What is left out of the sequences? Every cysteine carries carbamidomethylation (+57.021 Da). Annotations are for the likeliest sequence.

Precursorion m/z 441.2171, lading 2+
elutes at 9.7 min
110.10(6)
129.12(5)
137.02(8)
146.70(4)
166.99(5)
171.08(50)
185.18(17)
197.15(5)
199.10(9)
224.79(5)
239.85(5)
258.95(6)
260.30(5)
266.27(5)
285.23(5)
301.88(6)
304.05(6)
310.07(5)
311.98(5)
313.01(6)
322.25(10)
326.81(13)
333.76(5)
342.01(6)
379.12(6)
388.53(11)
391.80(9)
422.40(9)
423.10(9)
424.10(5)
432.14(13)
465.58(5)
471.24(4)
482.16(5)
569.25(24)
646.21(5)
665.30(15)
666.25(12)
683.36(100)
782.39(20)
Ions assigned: 185.18 is y1 +R[+10.0083]; 322.25 is y2 +H; 482.16 is y3 +C; 569.25 is y4 +S; 683.36 is y5 +N; 782.39 is y6 +V; 391.80 is y6^2; 199.10 is b2 +VV; 665.30 is y5-18; 171.08 is a2; 432.14 is prec-18^2; 110.10 is immonium H
Call: VVNSCHR[+10.0083]
Reliability: 99%
Precursor mass error: -1.9 ppm
Share of listed intensity explained: 61%
Bonds covered: 6 of 6
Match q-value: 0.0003
Protein match: T-complex protein 1 subunit epsilon (CCT5, P48643)
Position in protein: 177-183
Precursor neutral mass: 880.420 Da
Order not fixed by the main ion series: none

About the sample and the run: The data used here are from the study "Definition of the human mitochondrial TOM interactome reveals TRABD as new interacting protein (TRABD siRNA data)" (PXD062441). The sample analysed here came from Homo sapiens. Sample conditions: strain: HEK293 Flp-In T-REx; material: whole cell lysate; medium: SILAC DMEM high glucose with 10% dialyzed FBS; time: 72 h after siRNA transfection; silac mix: TRABD siRNA versus non-targeting siRNA. The enzyme used for digestion was trypsin. The mass spectrometer used was Orbitrap Ascend, with HCD as the fragmentation method. MS2 resolution: low (0.5 m/z tolerance).